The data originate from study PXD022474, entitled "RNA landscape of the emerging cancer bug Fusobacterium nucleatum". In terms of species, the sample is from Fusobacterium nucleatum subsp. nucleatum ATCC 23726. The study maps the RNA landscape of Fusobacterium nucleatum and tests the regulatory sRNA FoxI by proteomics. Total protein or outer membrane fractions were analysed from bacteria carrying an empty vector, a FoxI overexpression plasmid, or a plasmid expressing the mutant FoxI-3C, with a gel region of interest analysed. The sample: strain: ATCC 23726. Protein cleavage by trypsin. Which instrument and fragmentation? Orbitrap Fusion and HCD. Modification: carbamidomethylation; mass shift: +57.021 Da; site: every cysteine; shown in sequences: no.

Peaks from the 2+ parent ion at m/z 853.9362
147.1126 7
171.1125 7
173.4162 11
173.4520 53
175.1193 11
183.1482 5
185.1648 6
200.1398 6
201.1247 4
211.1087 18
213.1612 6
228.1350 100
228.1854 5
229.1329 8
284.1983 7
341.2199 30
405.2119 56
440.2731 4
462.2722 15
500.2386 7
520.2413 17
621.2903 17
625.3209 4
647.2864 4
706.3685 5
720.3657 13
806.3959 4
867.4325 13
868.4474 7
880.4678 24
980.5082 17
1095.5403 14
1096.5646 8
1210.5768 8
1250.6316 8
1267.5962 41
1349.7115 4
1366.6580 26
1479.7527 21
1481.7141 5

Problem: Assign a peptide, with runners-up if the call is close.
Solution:
#1 VQIVGDDLFVTN[Deamidated]TER (prob. 0.99)

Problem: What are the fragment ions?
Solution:
175.1193,y1 +R
405.2119,y3 +TE
520.2413,y4 +N[Deamidated]
621.2903,y5 +T
720.3657,y6 +V
867.4325,y7 +F
980.5082,y8 +L
1095.5403,y9 +D
1210.5768,y10 +D
1267.5962,y11 +G
1366.6580,y12 +V
1479.7527,y13 +I
228.1350,b2 +VQ
341.2199,b3 +I
211.1087,b2-NH3
200.1398,a2
185.1648,internal-IV-CO
201.1247,internal-VT
213.1612,internal-IV

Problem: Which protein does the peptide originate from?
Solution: Enolase (eno, Q8RI55), residues 313 to 327.

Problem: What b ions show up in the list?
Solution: b2 and b3.

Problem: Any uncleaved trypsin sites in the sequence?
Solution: Count: 0.

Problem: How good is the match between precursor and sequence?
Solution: The m/z calculates to 853.9334, so the error is +3.3 ppm.